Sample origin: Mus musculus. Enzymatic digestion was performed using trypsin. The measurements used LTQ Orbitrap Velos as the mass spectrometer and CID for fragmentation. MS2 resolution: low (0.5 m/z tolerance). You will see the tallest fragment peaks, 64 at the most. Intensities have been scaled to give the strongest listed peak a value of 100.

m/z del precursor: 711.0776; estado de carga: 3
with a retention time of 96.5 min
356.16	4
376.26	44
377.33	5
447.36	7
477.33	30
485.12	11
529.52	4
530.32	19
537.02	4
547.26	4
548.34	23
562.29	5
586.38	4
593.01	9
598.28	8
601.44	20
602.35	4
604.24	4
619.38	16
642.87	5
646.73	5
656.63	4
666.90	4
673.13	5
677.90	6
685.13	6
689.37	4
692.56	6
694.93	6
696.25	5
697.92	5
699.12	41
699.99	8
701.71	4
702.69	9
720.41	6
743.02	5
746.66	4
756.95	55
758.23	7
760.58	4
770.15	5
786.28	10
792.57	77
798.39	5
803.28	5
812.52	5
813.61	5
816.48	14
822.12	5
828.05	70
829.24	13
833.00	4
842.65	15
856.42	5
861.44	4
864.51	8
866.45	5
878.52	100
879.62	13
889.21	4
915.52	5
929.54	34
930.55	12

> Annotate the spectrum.
y1: 376.26
y2: 477.33
y3: 548.34
y4: 619.38
b4: 598.28
b6: 816.48
b7: 929.54
b10^2: 642.87
b12^2: 756.95
b13^2: 792.57
b14^2: 828.05
b15^2: 878.52
y3-H2O: 530.32
y9-H2O^2: 593.01
y1 M+1: 377.33
b7 M+1: 930.55

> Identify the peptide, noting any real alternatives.
(tmt)-AAILSMLPEEEVAATK(tmt)
Assignment confidence: confident
Competing matches: none close

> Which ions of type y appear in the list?
y1, y2, y3 and y4.

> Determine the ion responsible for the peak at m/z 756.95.
Peak at m/z 756.95, assigned b12^2: the first 12 residues (AAILSMLPEEEV), charge 2+.

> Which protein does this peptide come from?
Tetratricopeptide repeat protein 39B (Ttc39b, Q8BYY4), residues 408 to 423.

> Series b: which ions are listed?
b4, b6, b7, b10, b12, b13, b14 and b15.